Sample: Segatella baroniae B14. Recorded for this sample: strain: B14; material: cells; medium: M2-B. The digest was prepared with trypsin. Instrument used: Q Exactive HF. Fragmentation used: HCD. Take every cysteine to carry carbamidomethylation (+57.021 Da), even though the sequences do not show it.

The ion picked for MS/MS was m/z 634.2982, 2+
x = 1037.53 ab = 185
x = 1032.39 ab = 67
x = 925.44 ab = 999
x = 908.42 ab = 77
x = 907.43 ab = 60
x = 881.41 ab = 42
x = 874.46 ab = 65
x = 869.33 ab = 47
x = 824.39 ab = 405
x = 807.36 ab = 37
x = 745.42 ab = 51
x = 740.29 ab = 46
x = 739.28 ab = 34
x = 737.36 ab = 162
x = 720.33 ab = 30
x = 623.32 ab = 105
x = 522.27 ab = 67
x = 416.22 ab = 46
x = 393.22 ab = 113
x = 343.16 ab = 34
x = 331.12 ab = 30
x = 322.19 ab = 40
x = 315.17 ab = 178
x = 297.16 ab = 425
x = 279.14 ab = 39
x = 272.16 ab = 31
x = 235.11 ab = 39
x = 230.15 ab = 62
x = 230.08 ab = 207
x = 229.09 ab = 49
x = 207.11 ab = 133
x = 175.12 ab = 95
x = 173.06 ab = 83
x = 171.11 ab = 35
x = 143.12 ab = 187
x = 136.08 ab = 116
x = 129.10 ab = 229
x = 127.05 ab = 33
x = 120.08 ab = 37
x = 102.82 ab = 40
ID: GDGITSNTEAFR
Probability correct: 99%
Mass error: -1.7 ppm
Bond coverage: 10 of 11
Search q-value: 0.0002
Protein match: Exo-poly-alpha-D-galacturonosidase (PBR_0309, D8E084)
Taxon: Segatella baroniae
Order not shown by the fragments: G1-D2
Ions assigned:
y(1) 175.12
y(2) 322.19
y(3) 393.22
y(4) 522.27
y(5) 623.32
y(6) 737.36
y(7) 824.39
y(8) 925.44
b(2) 173.06
b(3) 230.08
b(4) 343.16
y(6)-NH3 720.33
y(7)-NH3 807.36
y(8)-H2O 907.43
y(8)-NH3 908.42
a(4) 315.17
internal-GI-CO 143.12
internal-GI 171.11
internal-GIT 272.16
internal-ITSN 416.22
imm. F 120.08